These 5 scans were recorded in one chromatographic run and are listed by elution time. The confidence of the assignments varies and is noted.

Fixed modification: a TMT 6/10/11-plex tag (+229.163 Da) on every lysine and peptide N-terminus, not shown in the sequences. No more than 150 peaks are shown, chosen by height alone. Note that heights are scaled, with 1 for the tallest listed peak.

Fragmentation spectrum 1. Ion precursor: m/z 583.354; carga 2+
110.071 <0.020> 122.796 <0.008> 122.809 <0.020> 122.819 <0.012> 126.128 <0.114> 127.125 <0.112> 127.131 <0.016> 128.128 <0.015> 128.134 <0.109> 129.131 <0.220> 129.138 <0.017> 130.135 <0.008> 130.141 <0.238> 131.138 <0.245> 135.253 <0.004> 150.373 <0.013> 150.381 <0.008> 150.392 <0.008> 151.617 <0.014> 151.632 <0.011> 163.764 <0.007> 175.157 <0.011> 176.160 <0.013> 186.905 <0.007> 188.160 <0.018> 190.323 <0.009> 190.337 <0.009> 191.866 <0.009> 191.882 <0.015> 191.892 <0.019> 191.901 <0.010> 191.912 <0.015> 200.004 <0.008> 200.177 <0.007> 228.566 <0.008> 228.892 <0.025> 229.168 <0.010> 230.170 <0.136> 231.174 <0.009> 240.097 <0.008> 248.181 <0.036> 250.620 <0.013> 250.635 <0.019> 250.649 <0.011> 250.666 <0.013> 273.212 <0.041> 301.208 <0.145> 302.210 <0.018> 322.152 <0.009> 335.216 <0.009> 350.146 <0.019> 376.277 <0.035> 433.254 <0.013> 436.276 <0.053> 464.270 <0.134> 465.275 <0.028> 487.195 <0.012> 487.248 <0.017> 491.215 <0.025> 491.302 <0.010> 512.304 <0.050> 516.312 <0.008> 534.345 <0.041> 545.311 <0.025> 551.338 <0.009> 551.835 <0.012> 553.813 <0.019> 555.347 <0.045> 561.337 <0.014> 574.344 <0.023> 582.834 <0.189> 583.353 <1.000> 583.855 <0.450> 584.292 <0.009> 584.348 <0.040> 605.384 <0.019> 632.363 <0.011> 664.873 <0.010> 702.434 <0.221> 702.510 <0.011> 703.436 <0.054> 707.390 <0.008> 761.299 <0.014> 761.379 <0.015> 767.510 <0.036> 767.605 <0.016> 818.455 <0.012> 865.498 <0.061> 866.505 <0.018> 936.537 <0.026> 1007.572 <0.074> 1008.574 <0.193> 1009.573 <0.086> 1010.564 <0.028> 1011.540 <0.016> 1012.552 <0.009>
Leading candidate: AYPAGTK [likely]
Identified fragments: 376.277 = y1; 534.345 = y3; 605.384 = y4; 702.434 = y5; 865.498 = y6; 433.254 = y6^2; 301.208 = b1; 464.270 = b2; 632.363 = b4; 273.212 = a1; 436.276 = a2; 574.344 = prec-H2O^2; 583.353 = prec^2; 230.170 = cleaved tag; 126.128 = reporter ion; 127.125 = reporter ion; 127.131 = reporter ion; 128.128 = reporter ion; 128.134 = reporter ion; 129.131 = reporter ion; 129.138 = reporter ion; 130.135 = reporter ion; 130.141 = reporter ion; 131.138 = reporter ion; 231.174 = cleaved tag 13C; 302.210 = b1 13C; 465.275 = b2 13C; 583.855 = prec^2 13C; 703.436 = y5 13C; 866.505 = y6 13C

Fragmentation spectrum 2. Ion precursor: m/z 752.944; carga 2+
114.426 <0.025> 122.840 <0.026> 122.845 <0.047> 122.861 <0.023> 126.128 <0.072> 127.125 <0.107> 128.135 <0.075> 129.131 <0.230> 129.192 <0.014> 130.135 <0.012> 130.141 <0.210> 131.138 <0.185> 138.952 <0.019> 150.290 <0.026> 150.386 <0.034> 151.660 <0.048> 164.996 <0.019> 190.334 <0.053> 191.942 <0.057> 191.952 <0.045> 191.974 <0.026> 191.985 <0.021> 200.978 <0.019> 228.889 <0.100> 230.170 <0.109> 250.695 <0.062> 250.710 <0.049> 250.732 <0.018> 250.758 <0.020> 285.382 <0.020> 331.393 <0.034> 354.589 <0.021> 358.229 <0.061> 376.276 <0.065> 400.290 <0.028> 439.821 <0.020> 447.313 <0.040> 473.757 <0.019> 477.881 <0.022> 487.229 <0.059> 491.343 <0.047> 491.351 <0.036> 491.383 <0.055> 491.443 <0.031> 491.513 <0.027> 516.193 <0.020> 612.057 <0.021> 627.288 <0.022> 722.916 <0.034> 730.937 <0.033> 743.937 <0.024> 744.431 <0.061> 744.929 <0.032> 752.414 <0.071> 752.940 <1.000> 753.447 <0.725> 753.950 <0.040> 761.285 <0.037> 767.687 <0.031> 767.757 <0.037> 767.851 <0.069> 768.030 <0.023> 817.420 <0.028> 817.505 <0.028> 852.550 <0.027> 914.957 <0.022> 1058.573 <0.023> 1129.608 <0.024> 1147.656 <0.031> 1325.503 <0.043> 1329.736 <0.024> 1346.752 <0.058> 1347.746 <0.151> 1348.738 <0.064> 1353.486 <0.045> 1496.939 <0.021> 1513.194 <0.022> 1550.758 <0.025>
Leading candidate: QTTQEQLAK [likely]
Identified fragments: 376.276 = y1; 447.313 = y2; 817.505 = y5; 1147.656 = y8; 358.229 = b1; 817.420 = b5; 1058.573 = b7; 1129.608 = b8; 743.937 = prec-H2O^2; 744.431 = prec-NH3^2; 752.940 = prec^2; 230.170 = cleaved tag; 126.128 = reporter ion; 127.125 = reporter ion; 128.135 = reporter ion; 129.131 = reporter ion; 130.135 = reporter ion; 130.141 = reporter ion; 131.138 = reporter ion; 744.929 = prec-NH3^2 13C; 753.447 = prec^2 13C; 753.950 = prec^2 13C2

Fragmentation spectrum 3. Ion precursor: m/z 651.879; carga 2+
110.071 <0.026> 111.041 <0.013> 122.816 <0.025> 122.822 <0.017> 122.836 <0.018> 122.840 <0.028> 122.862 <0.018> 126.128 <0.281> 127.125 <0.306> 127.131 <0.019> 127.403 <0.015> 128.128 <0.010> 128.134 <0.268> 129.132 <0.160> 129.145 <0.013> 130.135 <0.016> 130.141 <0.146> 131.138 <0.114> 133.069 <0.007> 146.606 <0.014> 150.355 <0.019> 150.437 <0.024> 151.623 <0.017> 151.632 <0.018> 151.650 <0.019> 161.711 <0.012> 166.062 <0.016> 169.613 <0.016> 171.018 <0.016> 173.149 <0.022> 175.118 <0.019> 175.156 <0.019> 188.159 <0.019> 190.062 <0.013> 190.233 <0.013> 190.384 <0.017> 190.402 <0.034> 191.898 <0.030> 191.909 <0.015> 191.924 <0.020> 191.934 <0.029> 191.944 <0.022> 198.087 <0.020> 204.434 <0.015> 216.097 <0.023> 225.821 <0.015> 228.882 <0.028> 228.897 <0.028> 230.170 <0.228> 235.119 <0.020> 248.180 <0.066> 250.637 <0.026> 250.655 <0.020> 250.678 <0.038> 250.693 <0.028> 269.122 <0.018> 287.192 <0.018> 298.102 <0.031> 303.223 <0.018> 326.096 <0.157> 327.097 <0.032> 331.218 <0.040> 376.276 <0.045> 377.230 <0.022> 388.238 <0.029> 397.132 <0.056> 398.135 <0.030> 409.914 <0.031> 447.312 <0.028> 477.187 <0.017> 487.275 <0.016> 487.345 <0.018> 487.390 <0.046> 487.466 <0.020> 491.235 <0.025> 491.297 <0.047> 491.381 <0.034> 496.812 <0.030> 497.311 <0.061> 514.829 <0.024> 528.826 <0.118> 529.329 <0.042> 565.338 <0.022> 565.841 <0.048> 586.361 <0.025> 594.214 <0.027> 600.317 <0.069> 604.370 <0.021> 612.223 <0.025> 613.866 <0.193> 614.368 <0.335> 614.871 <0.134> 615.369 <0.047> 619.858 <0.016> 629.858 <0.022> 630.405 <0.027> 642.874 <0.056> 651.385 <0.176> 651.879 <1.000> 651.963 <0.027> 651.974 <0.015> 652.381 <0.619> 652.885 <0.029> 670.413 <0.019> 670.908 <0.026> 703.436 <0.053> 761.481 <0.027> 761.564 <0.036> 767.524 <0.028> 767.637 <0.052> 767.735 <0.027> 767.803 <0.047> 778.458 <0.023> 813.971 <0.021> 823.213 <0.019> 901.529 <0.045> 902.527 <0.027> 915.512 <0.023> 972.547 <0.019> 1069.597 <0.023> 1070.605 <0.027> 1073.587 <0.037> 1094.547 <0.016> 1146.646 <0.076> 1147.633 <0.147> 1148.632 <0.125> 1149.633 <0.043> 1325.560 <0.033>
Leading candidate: no confident match

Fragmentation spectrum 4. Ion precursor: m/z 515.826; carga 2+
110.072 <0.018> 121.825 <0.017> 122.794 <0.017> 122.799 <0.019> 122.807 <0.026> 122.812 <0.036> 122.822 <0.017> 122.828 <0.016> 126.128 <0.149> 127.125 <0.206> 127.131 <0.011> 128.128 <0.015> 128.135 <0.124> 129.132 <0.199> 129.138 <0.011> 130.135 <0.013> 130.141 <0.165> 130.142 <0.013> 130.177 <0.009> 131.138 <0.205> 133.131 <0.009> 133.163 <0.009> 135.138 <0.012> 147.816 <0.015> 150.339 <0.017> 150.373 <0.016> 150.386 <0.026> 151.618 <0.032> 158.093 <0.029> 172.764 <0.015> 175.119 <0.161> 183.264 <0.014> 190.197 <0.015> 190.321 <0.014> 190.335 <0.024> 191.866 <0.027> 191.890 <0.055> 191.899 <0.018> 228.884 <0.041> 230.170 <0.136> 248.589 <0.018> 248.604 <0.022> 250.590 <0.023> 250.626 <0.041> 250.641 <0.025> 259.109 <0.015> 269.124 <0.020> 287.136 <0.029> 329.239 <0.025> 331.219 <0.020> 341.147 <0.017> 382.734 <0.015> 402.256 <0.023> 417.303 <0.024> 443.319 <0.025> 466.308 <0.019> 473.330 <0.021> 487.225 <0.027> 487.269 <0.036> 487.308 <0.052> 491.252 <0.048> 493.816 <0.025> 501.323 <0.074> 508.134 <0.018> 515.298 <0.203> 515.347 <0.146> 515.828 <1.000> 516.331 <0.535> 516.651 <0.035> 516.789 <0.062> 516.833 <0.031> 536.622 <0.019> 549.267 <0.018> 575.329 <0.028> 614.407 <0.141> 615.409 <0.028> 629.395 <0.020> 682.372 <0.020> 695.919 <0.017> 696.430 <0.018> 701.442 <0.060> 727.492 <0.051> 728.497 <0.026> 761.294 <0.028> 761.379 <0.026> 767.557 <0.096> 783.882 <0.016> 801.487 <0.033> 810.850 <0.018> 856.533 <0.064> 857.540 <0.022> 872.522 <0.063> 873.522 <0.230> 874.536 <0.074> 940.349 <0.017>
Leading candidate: TAVLLER [likely]
Identified fragments: 175.119 = y1; 629.395 = y5; 331.219 = b1; 402.256 = b2; 501.323 = b3; 614.407 = b4; 727.492 = b5; 856.533 = b6; 158.093 = y1-NH3; 287.136 = y2-NH3; 473.330 = a3; 515.828 = prec^2; 230.170 = cleaved tag; 126.128 = reporter ion; 127.125 = reporter ion; 127.131 = reporter ion; 128.128 = reporter ion; 128.135 = reporter ion; 129.132 = reporter ion; 129.138 = reporter ion; 130.135 = reporter ion; 130.141 = reporter ion; 130.142 = reporter ion; 131.138 = reporter ion; 516.331 = prec^2 13C; 516.833 = prec^2 13C2; 615.409 = b4 13C; 728.497 = b5 13C; 857.540 = b6 13C

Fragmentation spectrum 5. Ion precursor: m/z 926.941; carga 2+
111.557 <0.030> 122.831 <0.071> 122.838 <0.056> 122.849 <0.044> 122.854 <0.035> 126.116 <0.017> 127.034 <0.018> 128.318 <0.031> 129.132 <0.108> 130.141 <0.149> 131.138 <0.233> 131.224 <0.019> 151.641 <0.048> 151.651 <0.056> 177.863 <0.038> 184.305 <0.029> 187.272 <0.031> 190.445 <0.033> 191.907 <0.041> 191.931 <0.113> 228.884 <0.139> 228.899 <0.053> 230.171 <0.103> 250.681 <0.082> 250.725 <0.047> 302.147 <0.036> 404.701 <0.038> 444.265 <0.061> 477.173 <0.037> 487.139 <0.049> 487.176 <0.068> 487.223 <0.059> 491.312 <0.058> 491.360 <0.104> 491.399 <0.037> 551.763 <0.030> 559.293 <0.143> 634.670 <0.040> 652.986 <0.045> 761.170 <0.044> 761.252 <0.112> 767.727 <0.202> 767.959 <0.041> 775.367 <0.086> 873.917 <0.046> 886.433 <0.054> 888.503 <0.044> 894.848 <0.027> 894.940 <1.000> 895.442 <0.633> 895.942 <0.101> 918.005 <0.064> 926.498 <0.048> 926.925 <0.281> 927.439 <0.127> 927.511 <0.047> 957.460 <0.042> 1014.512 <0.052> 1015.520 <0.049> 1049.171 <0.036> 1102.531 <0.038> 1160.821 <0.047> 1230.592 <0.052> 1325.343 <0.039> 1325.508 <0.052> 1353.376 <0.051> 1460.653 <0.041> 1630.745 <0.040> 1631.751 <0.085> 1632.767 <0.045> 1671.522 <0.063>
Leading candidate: VDDTDQAGAWM(+15.99)VSGR [possible]
Identified fragments: 444.265 = b2; 559.293 = b3; 775.367 = b5; 1102.531 = b9; 302.147 = y3-NH3; 1014.512 = y10-CH4SO; 1230.592 = y12-CH4SO; 894.940 = prec-CH4SO^2; 230.171 = cleaved tag; 126.116 = reporter ion; 129.132 = reporter ion; 130.141 = reporter ion; 131.138 = reporter ion; 895.442 = prec-CH4SO^2 13C; 895.942 = prec-CH4SO^2 13C2; 1015.520 = y10-CH4SO 13C

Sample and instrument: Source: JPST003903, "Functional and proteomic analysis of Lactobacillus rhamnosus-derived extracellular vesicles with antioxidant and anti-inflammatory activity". Sample species: Lacticaseibacillus rhamnosus. Sample conditions: strain: BS-Pro-8 (KCTC 15876BP); material: bacterial vesicles (extracellular vesicles and cell-derived vesicles, pooled); method: TMT 6-plex, nano-LC C18, Orbitrap Exploris 480; tmt channels: extracellular vesicles and cell-derived vesicles. Proteolysis was carried out with trypsin. Fragmentation method: HCD.